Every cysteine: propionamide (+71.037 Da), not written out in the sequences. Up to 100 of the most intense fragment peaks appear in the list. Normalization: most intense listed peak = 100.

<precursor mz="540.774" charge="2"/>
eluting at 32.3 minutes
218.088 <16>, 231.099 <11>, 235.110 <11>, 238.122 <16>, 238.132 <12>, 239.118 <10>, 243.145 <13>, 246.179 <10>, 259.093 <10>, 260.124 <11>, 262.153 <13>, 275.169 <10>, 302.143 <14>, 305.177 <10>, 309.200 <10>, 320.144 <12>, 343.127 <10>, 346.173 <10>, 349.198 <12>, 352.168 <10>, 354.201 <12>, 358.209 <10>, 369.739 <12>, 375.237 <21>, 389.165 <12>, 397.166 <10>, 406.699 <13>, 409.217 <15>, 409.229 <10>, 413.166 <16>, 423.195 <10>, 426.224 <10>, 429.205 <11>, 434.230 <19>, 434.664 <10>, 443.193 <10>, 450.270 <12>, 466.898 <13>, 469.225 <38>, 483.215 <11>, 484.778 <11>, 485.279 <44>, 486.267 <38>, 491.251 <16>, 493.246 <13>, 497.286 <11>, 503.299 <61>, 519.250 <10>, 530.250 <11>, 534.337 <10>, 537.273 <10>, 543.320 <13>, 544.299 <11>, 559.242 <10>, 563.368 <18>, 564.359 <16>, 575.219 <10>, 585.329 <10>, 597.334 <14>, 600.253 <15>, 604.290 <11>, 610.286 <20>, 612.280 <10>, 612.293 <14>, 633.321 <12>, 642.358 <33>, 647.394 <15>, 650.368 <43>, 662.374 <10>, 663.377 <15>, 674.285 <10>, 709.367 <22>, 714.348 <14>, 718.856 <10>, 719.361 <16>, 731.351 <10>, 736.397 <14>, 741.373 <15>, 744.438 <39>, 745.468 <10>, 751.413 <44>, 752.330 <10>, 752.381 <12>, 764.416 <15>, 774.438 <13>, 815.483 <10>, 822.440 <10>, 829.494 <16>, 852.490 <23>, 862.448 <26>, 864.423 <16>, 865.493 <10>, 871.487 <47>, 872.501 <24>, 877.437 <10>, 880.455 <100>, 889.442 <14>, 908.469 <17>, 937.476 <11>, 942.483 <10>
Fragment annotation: y(2) 262.153, y(3) 375.237, y(4) 503.299, y(5) 650.368, y(6) 751.413, y(7) 880.455, y(3)-NH3 358.209, y(4)-H2O 485.279, y(4)-NH3 486.267, y(4)-H2O^2+ 243.145, y(7)-H2O 862.448, b(4)-H2O 413.166
Interpretation: AEETFQLSR (prob. 99%)
Modified residues: none
Calculated mass: 1079.5247 Da
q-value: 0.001
Species: Homo sapiens
Neutral mass: 1079.533 Da
Peptide ends: one end was not made by the enzyme

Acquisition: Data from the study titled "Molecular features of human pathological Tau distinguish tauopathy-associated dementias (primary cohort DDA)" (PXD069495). The sample was taken from Homo sapiens. Conditions of this sample: material: cerebral cortex; clinical group: Alzheimer disease; extract: sarkosyl-insoluble fraction. Protease used: trypsin. Recorded on timsTOF Pro.